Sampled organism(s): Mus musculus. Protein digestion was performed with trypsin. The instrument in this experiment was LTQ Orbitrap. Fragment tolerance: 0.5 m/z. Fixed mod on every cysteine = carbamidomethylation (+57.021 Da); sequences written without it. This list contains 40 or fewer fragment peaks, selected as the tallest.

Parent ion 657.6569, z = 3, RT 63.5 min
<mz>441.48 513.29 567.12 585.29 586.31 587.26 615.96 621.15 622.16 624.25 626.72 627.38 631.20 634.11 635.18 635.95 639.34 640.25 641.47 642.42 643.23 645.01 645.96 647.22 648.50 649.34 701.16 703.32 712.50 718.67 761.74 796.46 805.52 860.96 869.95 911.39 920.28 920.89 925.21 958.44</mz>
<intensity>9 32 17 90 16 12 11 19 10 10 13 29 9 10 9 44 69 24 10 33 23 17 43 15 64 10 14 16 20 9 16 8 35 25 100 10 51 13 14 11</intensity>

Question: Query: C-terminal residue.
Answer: R = arginine.

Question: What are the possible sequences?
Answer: MTESVQSHIGSLNWGYR[Label:13C(6)]
Match probability: 0.99

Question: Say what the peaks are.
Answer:
635.95  b12^2
648.50  y11^2
701.16  y5
712.50  y12^2
805.52  y14^2
869.95  y15^2
920.28  y16^2
958.44  y8